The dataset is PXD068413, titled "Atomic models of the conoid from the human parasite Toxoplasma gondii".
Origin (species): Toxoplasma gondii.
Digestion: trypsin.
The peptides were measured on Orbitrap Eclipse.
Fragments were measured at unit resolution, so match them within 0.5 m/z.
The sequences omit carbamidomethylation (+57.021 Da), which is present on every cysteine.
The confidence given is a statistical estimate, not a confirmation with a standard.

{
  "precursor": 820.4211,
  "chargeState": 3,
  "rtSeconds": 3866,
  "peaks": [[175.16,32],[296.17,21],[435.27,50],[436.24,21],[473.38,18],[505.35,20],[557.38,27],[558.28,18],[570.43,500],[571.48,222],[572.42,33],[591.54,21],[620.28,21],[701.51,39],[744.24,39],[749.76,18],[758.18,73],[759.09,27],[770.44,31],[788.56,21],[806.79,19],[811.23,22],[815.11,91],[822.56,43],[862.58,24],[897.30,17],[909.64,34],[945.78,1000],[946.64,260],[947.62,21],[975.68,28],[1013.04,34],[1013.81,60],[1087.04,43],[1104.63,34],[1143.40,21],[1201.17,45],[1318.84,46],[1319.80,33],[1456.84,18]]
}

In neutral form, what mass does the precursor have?
2458.241 Da, where the mass equals 3 times (m/z − 1.00728).

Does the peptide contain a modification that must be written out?
No.

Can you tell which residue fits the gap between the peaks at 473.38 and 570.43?
The interval measures 97.05 and matches proline (P), residue mass 97.05.

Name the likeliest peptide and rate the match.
{"RYDRPVPQEPYIPYDPNALR": "99%"}

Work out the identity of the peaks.
y1 at 175.16, b4(2+) at 296.17, b3 at 435.27, y4 at 473.38, y5 at 570.43, b4 at 591.54, b11(2+) at 701.51, b12(2+) at 758.18, b6-NH3 at 770.44, y13(2+) at 788.56, b15(2+) at 945.78, y17(2+) at 1013.04, y11 at 1318.84, y11+i at 1319.80